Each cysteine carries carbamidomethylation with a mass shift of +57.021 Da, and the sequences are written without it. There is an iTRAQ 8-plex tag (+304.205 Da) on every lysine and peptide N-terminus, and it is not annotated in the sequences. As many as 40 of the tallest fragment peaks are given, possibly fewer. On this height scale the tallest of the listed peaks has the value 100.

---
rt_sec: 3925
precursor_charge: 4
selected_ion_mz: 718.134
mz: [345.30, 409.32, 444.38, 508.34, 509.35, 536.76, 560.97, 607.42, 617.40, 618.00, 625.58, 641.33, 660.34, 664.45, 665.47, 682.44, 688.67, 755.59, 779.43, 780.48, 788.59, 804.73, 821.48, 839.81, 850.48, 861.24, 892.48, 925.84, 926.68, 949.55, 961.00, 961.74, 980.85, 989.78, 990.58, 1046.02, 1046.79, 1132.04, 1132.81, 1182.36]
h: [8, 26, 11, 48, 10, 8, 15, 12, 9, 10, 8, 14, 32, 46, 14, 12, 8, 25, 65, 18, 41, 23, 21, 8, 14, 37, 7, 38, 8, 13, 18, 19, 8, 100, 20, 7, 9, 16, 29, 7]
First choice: GVGAVKENDEIEAGIDGVVSM(ox)R
Match probability: 99%
Close rivals: n/a
Mods: oxidation on M21
Theoretical neutral mass: 2868.5112 Da
Explained intensity: 64%
Backbone bonds with an ion: 13 of 21
Protein match: Oxaloacetate tautomerase FAHD1, mitochondrial (Fahd1, Q6AYQ8)
Measured neutral mass: 2868.507 Da
Order taken from the database: G1-K6, D9-E10, S20-R22
Peak annotations:
409.32,y3
508.34,y4
509.35,y4 isotope
560.97,b6++
607.42,y5
625.58,b7++
664.45,y6
665.47,y6 isotope
682.44,b8++
779.43,y7
780.48,y7 isotope
804.73,b10++
861.24,b11++
892.48,y8
925.84,b12++
949.55,y9
961.00,b13++
980.85,b14-H2O++
989.78,b14++
1046.02,b15++
1132.04,b17++ or y18-H2O++

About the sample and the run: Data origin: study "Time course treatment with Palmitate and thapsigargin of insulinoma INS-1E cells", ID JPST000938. Source organism: Rattus rattus. Sample conditions: material: INS-1E insulinoma cells; strain: INS-1E. Proteolytic enzyme: trypsin. Instrument: LTQ Orbitrap Velos, CID. Fragment tolerance: 0.5 m/z.